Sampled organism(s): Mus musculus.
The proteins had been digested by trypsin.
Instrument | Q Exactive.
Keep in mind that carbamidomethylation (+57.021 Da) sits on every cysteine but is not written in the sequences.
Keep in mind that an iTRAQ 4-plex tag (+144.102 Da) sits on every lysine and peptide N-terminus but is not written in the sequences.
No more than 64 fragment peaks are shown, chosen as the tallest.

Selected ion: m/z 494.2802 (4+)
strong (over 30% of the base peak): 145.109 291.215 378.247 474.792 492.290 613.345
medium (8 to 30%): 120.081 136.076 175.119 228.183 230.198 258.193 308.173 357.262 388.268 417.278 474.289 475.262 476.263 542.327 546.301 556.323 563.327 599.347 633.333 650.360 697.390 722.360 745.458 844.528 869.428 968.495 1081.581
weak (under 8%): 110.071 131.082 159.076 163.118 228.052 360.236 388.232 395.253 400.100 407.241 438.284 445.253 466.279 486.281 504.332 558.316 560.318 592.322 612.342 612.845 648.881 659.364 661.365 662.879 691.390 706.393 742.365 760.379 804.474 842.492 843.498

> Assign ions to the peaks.
Imm-F: 120.081
SA-28 internal: 131.082
Imm-Y: 136.076
cleaved tag: 145.109
SA internal: 159.076
a1: 230.198
b1: 258.193
y1: 291.215
b2: 357.262
y2-18: 360.236
y2: 378.247
KD internal: 388.232
b5^2+: 417.278
GKD internal: 445.253
b6-17^2+: 466.279
b6^2+: 474.792
y3-17: 475.262
y3: 492.290
b3: 504.332
y4-17: 546.301
b7^2+: 556.323
y4: 563.327
FGKD internal: 592.322
b8^2+: 613.345
y5-17: 633.333
y5: 650.360
b9^2+: 662.879
b10-18^2+: 697.390
b10^2+: 706.393

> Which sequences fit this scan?
IVFGKDYNVSANSK
Confidence: secure, 99%

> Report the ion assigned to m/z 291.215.
m/z 291.215 represents y1, namely the last residue (K), charge 1+.

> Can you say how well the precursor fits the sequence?
The m/z calculates to 494.2810, so the error is -1.5 ppm.

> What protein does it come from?
L-lactate dehydrogenase C chain (Ldhc, P00342), residues 77 to 90.